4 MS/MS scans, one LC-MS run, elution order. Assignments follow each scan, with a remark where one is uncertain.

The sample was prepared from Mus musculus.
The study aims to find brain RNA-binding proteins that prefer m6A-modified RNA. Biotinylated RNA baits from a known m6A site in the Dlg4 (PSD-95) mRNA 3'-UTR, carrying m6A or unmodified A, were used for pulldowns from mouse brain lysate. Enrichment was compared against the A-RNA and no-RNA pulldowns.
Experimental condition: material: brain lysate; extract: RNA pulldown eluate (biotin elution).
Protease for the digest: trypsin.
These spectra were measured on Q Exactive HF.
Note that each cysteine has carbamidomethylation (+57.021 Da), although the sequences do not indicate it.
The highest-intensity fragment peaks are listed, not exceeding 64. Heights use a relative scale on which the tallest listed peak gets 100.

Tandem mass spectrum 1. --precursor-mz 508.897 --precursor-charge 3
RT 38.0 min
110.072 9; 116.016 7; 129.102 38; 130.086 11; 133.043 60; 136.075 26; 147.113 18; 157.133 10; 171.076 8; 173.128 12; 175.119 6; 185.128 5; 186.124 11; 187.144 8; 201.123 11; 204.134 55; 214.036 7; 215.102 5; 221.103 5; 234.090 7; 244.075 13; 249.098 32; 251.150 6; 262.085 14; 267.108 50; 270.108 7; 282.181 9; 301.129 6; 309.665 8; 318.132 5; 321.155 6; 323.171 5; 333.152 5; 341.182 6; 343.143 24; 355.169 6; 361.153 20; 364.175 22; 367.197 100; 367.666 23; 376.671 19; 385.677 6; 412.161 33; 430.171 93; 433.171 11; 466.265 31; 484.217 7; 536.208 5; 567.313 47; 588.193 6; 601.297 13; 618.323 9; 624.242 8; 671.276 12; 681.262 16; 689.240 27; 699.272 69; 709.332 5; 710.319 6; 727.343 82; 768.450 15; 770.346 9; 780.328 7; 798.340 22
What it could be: unidentified

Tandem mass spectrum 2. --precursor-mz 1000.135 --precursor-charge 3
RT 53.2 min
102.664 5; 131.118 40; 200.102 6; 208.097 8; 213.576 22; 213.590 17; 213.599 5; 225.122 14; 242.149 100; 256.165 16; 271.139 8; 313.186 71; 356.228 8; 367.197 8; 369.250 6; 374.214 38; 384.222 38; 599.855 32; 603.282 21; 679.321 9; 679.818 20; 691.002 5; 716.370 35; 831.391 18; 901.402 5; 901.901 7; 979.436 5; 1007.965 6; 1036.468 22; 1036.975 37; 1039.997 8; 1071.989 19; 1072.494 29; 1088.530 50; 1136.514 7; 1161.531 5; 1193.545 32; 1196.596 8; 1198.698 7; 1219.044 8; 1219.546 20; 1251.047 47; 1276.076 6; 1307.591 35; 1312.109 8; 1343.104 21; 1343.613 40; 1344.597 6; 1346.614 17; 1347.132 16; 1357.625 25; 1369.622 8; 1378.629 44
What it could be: unidentified

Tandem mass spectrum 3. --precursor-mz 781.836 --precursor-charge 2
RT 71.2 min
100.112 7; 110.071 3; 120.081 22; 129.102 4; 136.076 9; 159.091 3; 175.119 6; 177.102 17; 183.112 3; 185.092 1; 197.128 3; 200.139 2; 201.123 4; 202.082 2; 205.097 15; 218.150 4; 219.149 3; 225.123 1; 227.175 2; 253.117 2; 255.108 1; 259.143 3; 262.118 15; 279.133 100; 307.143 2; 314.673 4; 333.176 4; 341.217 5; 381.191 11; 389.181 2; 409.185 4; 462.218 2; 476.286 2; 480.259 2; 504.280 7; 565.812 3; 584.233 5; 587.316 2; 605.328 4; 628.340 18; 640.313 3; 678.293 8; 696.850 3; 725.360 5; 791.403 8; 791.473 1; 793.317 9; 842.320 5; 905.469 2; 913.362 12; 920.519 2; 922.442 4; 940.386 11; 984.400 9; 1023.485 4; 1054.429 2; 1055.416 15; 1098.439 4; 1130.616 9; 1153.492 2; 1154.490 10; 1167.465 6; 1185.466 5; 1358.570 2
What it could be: unassigned

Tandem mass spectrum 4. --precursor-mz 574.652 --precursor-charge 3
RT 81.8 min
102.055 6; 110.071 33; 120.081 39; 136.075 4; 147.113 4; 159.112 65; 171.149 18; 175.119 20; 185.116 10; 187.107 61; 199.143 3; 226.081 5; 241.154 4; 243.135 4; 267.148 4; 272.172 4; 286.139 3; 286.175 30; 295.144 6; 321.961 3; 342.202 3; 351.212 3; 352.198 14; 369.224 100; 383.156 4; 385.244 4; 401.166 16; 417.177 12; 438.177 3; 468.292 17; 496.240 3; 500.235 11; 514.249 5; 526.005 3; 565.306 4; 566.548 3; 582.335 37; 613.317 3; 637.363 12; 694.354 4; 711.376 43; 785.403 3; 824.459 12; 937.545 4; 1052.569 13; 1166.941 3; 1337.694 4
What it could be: no reliable match